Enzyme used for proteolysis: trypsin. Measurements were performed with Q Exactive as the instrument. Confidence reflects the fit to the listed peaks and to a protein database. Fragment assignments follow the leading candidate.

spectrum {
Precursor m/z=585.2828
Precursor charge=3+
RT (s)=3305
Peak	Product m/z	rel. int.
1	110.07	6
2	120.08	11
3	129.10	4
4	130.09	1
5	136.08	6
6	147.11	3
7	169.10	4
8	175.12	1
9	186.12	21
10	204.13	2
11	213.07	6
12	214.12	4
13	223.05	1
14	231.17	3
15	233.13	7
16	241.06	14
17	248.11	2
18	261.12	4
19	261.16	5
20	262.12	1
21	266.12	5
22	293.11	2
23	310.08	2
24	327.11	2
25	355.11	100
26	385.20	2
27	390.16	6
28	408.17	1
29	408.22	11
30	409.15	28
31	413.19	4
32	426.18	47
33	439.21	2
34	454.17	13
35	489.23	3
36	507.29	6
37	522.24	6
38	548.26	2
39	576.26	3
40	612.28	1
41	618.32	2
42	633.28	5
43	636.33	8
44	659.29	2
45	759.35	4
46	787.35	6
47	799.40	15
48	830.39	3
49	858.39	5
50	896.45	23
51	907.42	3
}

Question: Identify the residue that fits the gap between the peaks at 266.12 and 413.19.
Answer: The separation is 147.07, consistent with phenylalanine (F) at residue mass 147.07.

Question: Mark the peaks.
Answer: {"immonium H": 110.07, "immonium F": 120.08, "y1-H2O+": 129.10, "y1-NH3+": 130.09, "immonium Y": 136.08, "y1+": 147.11, "y2-H2O+": 186.12, "y2+": 204.13, "b3-H2O+": 248.11, "y3+": 261.16, "internal FGG": 262.12, "b3+": 266.12, "a4+": 385.20, "internal PYE": 390.16, "y4+": 408.22, "b4+": 413.19, "internal PYEV": 489.23, "y5+": 507.29, "a5+": 548.26, "b5+": 576.26, "y6-H2O+": 618.32, "b6+": 633.28, "y6+": 636.33, "a8+": 759.35, "b8+": 787.35, "y7+": 799.40, "a9+": 830.39, "b9+": 858.39, "y8+": 896.45}

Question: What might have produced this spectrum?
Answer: GAHFYGPGAPYEVFGGK [secure]

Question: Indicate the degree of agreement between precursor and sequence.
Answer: The calculated m/z equals 585.2826; accordingly, the error equals +0.3 ppm.